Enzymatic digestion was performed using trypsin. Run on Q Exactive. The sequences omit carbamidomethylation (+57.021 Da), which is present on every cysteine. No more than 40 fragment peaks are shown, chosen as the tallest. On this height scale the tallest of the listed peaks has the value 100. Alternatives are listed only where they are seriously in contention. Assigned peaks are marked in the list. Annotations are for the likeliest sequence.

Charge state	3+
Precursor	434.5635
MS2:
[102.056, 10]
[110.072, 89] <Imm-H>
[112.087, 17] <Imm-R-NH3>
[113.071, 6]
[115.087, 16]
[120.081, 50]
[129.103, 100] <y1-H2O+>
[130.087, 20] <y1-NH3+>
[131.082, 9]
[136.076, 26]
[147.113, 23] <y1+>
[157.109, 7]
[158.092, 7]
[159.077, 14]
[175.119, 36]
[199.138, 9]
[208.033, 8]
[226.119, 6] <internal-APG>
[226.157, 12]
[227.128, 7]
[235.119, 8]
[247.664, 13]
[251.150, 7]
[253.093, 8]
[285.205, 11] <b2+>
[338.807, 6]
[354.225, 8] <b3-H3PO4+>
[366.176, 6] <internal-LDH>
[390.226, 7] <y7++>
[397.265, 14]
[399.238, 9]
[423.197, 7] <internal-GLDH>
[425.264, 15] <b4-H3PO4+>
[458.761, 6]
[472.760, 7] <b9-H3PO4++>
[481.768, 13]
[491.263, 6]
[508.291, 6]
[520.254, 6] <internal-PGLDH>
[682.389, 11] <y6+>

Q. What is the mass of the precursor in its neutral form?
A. That works out to 1300.669 Da: (m/z − 1.00728) × 3.

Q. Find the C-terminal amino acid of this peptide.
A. Lysine (K)

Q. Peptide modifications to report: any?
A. Yes, the following: phosphorylation on S3.

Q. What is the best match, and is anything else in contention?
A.
1) RKS(+79.97)APGLDHIK	secure

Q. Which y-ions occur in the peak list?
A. y1, y6 and y7.